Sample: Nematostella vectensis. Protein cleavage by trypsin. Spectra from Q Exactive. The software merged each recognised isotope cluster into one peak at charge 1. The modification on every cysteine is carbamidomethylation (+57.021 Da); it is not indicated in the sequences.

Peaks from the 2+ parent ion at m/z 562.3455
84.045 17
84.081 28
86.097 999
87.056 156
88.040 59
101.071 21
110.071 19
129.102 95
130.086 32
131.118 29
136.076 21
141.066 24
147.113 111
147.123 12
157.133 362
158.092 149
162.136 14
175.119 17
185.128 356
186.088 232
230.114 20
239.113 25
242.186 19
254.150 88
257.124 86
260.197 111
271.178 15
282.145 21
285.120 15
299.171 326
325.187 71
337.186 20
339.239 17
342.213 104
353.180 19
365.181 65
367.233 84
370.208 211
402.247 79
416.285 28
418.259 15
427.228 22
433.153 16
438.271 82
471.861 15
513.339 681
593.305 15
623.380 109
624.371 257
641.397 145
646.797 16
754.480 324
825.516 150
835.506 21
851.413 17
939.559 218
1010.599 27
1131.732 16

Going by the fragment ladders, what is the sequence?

The precursor is at m/z 562.3455, its charge is 2+, and its neutral mass is 1122.676 Da.

Start at 19.018 (water plus a proton) and follow the y series from the C-terminus:
y1 147.113: +128.095 = K
y2 260.197: +113.084 = L/I
y ion 416.285: +156.088 = a gap that fits R, or G + V (order open)
y ion 513.339: +97.054 = P
y ion 641.397: +128.058 = Q
y ion 754.480: +113.083 = L/I
y ion 825.516: +71.036 = A
y ion 939.559: +114.043 = N
y ion 1010.599: +71.040 = A
Going from the last y ion to the whole peptide (MH+): 113.08 = L/I

b-ion ladder, read starting at the N-terminus, from a single proton (1.007):
b2 185.128: +184.121 = a gap that fits A + L/I (order open)
b3 299.171: +114.043 = N
b4 370.208: +71.037 = A

Reading, N- to C-terminus: LANALQP[156.088]LK (unresolved stretches are given as masses). Mass does not tell L from I, so L stands for either.

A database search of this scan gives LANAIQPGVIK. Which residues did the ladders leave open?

156.088 = GV (calculated 156.090)
Its calculated mass is 1122.676 Da, and the precursor gives 1122.676.

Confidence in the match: 0.99
Ions assigned:
* 86.097 = imm(L/I)
* 513.339 = y5+
* 157.133 = a2+
* 185.128 = b2+
* 299.171 = b3+
* 754.480 = y7+
* 624.371 = y6-NH3+
* 186.088 = int. AN
* 939.559 = y9+
* 370.208 = b4+
* 87.056 = imm(N)
* 825.516 = y8+
* 158.092 = int. AN-CO
* 641.397 = y6+
* 147.113 = y1+
* 260.197 = y2+
* 342.213 = a4+
* 129.102 = y1-H2O+
* 254.150 = int. PGV
* 257.124 = int. ANA
* 367.233 = int. PGVI
* 130.086 = y1-NH3+
* 84.081 = imm(K-NH3)
* 416.285 = y4+
* 1010.599 = y10+
* 427.228 = int. NAIQ
* 101.071 = imm(Q)
* 282.145 = b3-NH3+
* 242.186 = y2-H2O+
* 353.180 = b4-NH3+
* 84.045 = imm(Q-NH3)
* 271.178 = a3+